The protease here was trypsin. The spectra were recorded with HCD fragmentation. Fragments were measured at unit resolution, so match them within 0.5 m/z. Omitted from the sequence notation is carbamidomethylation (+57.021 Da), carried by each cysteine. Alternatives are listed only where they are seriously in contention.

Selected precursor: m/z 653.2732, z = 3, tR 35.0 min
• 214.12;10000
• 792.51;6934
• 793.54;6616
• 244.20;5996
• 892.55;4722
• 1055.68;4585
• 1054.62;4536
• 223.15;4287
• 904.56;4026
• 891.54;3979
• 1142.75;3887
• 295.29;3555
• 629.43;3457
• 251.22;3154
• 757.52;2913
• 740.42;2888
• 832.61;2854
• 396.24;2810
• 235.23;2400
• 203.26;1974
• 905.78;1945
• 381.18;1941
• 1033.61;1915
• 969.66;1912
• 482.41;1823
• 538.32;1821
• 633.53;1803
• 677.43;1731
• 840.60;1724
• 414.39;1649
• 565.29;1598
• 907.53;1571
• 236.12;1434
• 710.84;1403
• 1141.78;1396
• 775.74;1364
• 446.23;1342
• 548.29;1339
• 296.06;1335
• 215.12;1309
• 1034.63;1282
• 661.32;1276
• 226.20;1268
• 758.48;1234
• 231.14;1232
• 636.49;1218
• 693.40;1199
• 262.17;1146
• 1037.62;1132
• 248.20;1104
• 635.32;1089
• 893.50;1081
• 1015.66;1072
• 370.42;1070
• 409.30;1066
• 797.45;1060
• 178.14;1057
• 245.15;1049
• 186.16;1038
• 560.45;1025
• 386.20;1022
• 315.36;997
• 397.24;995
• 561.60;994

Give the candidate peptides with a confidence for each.
FM[Oxidation]NESDGQEFQM[Oxidation]THPK
Posterior probability: 99%

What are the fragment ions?
y2 (244.20) | y4 (482.41) | y5 (629.43) | y5^2+ (315.36) | y6 (757.52) | y7 (904.56) | y8 (1033.61) | y12^2+ (710.84) | y13^2+ (775.74) | y14^2+ (832.61) | b2 (295.29) | b3 (409.30) | b4 (538.32) | b6 (740.42) | b7 (797.45) | b9 (1054.62) | a3 or y3 (381.18) | y6 13C (758.48) | y8 13C (1034.63)

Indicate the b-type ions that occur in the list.
b2, b3, b4, b6, b7 and b9.

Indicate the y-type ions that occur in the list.
y2, y4, y5, y6, y7, y8, y12, y13 and y14.

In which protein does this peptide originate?
Uncharacterized protein (DR_0355, Q9RXF8), residues 6 to 21.